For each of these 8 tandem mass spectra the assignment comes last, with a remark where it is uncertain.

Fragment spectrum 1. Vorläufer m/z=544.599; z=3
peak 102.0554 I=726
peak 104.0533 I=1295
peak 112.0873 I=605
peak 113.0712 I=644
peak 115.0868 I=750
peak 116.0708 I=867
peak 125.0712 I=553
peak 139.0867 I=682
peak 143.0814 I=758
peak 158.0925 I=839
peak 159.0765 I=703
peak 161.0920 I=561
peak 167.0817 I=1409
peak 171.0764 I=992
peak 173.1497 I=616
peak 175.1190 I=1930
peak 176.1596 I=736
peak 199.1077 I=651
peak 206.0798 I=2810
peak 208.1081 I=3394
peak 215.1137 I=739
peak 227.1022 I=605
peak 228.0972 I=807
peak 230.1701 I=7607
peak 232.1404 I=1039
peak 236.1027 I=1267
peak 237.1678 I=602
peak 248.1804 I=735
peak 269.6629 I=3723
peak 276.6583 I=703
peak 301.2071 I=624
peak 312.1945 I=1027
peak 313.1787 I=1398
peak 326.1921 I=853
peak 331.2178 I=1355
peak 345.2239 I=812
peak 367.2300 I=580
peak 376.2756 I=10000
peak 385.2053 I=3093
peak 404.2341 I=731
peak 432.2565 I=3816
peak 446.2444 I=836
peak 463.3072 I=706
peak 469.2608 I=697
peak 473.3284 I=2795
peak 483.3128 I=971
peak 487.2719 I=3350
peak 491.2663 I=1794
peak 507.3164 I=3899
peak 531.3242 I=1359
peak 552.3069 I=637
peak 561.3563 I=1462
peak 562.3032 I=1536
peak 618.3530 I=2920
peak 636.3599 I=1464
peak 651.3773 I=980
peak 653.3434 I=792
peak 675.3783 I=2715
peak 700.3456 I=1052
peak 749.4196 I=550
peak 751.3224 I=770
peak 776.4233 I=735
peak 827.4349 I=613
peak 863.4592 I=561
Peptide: (tmt)-TSS(ph)PSSTGSVSLGR (75%); or (tmt)-TS(ph)SPSSTGSVSLGR (20%)
Protein match: Actin-binding LIM protein 2 (ABLIM2, Q6H8Q1); Protein's organism: Homo sapiens; Measured neutral mass: 1630.775 Da
Peak annotations under the best match: {"cleaved tag": 230.1701, "y4": 432.2565, "b3-H3PO4": 487.2719, "y6": 618.3530, "y7": 675.3783, "y1": 175.1190, "y5": 531.3242, "b1": 331.2178, "y2": 232.1404, "y1-NH3": 158.0925, "y3": 345.2239, "b5-H2O": 751.3224, "y2-NH3": 215.1137, "y8": 776.4233, "immonium R-NH3": 112.0873, "y9": 863.4592}

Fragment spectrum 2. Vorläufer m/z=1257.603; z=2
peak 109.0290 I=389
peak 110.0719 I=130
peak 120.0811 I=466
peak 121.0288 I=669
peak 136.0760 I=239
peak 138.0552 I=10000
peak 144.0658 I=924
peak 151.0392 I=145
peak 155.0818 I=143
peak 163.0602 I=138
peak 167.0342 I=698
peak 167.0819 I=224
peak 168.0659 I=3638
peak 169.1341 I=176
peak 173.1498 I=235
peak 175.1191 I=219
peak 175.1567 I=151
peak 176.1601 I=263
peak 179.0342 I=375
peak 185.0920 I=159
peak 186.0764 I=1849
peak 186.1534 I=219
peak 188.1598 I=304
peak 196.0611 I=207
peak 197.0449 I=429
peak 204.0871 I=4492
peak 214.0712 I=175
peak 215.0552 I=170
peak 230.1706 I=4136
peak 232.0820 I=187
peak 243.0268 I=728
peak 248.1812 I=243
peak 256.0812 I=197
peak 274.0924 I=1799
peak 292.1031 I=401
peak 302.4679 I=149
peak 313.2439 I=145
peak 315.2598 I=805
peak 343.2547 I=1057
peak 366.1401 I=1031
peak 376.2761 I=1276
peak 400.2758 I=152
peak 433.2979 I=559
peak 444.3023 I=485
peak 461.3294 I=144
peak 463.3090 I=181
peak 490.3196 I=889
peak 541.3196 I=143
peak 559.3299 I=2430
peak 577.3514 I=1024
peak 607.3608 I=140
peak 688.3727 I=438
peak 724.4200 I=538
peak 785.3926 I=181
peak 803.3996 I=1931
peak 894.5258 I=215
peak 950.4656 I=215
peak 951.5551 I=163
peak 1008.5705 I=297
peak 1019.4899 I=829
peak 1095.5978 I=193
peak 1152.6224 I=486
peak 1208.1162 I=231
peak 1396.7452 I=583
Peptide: (tmt)-LTDEDFS(ph)PFGSGGGLFSGGK(tmt) at M+1 (99%)
Monoisotopic mass: 2512.1929 Da; Measured neutral mass: 2513.191 Da (M+1 peak)
Peak annotations: {"cleaved tag": 230.1706, "b3": 559.3299, "b5": 803.3996, "y1": 376.2761, "b1": 343.2547, "y4": 577.3514, "y3": 490.3196, "b7-H3PO4": 1019.4899, "a1": 315.2598, "y13": 1396.7452, "y2": 433.2979, "y5": 724.4200, "y11": 1152.6224, "b2": 444.3023, "immonium F": 120.0811, "b4": 688.3727, "y9": 1008.5705, "prec-H3PO4++": 1208.1162, "y7": 894.5258, "b6": 950.4656, "y10": 1095.5978, "b5-H2O": 785.3926, "y8": 951.5551, "b3-H2O": 541.3196}

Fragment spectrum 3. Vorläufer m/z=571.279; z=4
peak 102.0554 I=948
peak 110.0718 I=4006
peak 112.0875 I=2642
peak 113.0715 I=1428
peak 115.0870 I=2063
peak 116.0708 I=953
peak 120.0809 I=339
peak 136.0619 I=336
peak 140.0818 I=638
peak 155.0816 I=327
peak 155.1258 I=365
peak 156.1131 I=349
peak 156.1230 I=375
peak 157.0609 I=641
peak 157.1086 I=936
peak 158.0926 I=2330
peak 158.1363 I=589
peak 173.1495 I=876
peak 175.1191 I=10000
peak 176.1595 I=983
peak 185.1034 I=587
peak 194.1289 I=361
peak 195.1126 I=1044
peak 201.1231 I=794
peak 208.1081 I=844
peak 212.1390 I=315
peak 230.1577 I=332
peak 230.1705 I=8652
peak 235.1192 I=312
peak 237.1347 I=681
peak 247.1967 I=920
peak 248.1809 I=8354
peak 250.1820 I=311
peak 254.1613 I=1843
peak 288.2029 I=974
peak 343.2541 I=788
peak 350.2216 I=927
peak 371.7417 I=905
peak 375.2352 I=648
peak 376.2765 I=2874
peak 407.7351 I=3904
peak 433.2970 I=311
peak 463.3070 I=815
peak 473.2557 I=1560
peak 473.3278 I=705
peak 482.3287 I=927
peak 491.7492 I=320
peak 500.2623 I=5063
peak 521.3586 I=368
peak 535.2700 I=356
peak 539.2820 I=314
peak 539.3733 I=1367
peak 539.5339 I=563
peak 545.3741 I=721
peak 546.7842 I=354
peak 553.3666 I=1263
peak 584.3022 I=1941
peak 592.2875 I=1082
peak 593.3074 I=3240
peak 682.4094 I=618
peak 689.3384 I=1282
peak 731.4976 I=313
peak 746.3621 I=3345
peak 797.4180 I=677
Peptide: no confident match
Measured neutral mass: 2281.087 Da

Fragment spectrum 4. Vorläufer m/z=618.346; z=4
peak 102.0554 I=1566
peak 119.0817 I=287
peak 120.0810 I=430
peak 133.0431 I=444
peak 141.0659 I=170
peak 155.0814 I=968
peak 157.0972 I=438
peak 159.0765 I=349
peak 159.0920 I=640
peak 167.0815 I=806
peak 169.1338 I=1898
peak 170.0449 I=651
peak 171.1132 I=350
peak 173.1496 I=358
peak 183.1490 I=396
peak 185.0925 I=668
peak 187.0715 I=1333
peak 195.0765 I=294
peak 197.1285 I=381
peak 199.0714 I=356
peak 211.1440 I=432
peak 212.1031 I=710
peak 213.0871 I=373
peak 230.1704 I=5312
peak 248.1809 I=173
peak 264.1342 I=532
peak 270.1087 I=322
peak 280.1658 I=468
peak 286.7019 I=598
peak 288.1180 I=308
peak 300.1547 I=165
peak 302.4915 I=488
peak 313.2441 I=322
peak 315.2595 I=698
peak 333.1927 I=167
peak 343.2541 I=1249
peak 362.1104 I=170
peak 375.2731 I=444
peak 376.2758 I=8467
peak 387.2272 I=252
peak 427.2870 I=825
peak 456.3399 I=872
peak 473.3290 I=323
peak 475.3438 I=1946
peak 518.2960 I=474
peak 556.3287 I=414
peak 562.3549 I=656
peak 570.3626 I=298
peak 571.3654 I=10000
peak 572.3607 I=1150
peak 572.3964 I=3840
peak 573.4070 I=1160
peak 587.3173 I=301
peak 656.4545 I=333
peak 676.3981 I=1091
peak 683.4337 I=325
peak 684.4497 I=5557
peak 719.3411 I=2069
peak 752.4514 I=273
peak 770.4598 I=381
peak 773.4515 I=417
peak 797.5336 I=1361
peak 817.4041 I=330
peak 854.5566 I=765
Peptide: none found
Measured neutral mass: 2469.355 Da

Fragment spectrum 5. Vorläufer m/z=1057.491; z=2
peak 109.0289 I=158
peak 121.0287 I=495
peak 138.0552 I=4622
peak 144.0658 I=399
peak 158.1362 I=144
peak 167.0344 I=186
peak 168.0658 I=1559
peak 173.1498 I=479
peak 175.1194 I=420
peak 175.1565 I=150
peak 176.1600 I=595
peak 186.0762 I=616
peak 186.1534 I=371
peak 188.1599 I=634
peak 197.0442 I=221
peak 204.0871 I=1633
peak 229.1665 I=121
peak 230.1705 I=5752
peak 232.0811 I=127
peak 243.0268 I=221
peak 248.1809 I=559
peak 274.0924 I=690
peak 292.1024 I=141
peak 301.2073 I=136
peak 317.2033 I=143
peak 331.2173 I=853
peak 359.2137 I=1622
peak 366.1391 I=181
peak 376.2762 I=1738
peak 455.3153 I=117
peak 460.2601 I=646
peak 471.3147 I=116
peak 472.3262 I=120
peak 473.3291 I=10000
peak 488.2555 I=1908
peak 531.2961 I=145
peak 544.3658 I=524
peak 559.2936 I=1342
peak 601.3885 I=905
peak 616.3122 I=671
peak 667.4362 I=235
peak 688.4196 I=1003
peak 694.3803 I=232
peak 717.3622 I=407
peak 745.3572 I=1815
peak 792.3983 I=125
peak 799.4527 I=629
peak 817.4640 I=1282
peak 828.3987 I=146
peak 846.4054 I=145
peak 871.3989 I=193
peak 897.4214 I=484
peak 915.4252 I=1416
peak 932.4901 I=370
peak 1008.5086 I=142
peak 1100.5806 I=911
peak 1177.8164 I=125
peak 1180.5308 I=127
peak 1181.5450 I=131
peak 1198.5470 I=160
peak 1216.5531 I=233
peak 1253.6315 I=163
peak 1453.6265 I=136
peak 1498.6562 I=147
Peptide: not identified
Measured neutral mass: 2112.967 Da

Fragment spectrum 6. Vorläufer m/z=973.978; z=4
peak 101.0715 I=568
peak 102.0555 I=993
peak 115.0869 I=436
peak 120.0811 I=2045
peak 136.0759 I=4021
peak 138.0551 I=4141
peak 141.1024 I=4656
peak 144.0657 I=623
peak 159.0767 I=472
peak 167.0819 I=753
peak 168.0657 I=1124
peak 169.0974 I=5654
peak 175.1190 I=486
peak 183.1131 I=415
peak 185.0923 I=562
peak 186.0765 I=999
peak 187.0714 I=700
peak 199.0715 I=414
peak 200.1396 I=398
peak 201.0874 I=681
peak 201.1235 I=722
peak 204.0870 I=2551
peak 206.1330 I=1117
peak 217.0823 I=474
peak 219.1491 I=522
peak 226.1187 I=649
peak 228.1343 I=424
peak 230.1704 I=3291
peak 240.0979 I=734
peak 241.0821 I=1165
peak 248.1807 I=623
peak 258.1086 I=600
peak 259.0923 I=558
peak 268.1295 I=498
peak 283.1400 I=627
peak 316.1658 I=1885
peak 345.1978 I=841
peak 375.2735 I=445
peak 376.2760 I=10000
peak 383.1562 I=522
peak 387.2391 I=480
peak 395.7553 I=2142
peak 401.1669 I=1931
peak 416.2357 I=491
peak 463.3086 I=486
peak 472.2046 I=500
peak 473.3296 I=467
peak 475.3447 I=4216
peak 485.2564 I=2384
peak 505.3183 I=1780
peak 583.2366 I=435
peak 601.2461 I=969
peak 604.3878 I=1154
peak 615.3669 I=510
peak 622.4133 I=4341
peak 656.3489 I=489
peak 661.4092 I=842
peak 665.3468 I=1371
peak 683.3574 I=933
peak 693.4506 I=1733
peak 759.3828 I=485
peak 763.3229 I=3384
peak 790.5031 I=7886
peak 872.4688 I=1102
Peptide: unassigned
Measured neutral mass: 3891.883 Da

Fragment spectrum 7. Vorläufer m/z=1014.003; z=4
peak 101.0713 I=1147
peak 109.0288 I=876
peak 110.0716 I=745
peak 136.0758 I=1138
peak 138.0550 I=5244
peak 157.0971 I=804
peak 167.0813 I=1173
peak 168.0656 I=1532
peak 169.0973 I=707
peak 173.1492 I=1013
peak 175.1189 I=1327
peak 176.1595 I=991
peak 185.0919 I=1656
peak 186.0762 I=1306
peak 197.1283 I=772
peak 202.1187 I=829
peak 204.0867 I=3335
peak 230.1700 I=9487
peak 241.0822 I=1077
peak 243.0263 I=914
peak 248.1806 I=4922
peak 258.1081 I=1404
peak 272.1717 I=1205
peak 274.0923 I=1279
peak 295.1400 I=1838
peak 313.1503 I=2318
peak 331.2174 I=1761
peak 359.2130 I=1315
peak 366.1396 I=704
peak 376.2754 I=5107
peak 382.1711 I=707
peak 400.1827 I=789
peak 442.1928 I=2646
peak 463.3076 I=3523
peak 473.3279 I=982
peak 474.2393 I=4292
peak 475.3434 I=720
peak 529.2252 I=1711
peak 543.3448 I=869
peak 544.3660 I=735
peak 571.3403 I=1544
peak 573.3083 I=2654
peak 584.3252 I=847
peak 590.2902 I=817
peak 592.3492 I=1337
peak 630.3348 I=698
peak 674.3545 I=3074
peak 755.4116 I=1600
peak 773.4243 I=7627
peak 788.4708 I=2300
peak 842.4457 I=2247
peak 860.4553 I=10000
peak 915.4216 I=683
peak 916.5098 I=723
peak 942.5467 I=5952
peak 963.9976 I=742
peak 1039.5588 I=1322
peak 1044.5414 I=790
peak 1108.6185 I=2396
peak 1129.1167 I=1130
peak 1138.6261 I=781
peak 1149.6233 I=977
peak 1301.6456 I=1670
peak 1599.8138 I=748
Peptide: none found
Measured neutral mass: 4051.983 Da

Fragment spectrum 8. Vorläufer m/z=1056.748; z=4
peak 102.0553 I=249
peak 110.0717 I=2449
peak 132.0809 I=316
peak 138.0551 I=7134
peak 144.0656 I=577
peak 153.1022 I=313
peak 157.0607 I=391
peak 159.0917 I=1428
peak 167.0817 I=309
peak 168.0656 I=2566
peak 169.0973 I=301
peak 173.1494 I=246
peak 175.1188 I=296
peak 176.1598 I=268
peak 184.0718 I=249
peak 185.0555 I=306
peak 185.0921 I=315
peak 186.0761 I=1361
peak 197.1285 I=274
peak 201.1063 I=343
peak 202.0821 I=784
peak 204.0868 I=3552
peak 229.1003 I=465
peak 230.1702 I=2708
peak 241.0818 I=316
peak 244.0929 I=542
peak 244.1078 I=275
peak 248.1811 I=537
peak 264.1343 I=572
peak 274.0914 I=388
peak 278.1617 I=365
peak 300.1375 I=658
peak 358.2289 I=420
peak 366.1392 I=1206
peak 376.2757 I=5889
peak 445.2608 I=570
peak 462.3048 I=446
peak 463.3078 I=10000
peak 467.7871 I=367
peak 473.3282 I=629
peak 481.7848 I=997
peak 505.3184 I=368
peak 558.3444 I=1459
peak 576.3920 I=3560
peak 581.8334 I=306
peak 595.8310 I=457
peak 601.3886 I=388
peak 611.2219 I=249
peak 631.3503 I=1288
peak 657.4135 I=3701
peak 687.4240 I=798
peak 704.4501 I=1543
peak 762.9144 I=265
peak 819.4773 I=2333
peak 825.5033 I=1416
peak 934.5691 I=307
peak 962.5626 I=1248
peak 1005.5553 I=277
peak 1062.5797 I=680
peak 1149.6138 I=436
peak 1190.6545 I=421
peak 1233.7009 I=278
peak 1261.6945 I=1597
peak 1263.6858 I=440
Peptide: unassigned
Measured neutral mass: 4222.963 Da

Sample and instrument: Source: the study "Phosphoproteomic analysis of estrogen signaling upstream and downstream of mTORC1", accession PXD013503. Sample origin: Homo sapiens. Mass spectrometer used: Q Exactive.